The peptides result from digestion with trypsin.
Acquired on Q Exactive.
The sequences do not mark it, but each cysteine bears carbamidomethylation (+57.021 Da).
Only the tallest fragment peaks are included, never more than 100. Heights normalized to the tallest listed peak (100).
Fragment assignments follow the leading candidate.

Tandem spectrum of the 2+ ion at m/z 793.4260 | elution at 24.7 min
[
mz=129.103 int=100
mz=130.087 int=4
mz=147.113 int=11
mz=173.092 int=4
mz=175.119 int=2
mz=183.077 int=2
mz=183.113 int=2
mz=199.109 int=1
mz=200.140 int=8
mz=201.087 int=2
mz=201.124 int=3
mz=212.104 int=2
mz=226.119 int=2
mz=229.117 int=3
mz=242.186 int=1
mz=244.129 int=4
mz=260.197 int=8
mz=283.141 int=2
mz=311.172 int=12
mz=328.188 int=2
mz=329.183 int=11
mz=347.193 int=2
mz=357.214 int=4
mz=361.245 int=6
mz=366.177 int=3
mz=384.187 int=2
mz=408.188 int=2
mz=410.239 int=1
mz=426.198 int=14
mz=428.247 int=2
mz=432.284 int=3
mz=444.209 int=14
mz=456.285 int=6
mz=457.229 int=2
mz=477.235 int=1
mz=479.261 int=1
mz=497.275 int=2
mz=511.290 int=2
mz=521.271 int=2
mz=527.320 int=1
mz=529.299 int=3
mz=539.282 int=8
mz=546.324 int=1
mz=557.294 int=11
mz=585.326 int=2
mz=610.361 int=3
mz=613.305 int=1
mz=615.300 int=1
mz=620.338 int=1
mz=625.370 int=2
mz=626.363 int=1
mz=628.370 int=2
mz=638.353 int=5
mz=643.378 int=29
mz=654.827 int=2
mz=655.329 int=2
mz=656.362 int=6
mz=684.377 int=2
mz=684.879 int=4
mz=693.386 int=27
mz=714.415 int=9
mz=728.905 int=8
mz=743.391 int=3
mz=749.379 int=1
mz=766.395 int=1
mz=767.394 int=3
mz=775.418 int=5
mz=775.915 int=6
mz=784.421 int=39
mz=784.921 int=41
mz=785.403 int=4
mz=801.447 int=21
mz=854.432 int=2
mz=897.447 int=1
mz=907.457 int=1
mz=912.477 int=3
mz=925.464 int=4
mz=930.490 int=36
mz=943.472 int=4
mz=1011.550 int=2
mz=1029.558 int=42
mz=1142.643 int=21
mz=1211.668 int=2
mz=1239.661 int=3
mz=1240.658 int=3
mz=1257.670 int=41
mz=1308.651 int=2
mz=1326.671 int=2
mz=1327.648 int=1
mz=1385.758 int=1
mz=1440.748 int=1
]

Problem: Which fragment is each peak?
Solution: 147.113 (y1); 260.197 (y2); 361.245 (y3); 432.284 (y4); 546.324 (y5); 643.378 (y6); 714.415 (y7); 801.447 (y8); 930.490 (y9); 1029.558 (y10); 1142.643 (y11); 1257.670 (y12); 1385.758 (y13); 693.386 (y13^2); 728.905 (y14^2); 201.087 (b2); 329.183 (b3); 444.209 (b4); 557.294 (b5); 656.362 (b6); 785.403 (b7); 943.472 (b9); 613.305 (b12^2); 129.103 (y1-H2O); 130.087 (y1-NH3); 242.186 (y2-H2O); 529.299 (y5-NH3); 625.370 (y6-H2O); 912.477 (y9-H2O); 1011.550 (y10-H2O); 1239.661 (y12-H2O); 620.338 (y12-H2O^2); 684.377 (y13-H2O^2); 684.879 (y13-NH3^2); 183.077 (b2-H2O); 311.172 (b3-H2O); 426.198 (b4-H2O); 539.282 (b5-H2O); 638.353 (b6-H2O); 767.394 (b7-H2O); 854.432 (b8-H2O); 925.464 (b9-H2O); 1308.651 (b13-H2O); 654.827 (b13-H2O^2); 173.092 (a2); 628.370 (a6); 784.421 (parent-H2O^2); 200.140 (internal AK); 201.124 (internal DL-CO); 212.104 (internal PN); 229.117 (internal DL); 244.129 (internal KD); 283.141 (internal APN); 328.188 (internal DLV); 357.214 (internal KDL); 384.187 (internal PNAT); 428.247 (internal AKDL); 456.285 (internal KDLV); 457.229 (internal DLVE); 497.275 (internal PNATL); 626.363 (y6-H2O M+1); 655.329 (b13-H2O^2 M+1); 784.921 (parent-H2O^2 M+1); 1240.658 (y12-H2O M+1)

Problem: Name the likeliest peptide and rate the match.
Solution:
#1 EAKDLVESAPNATLK (almost certain, 99%)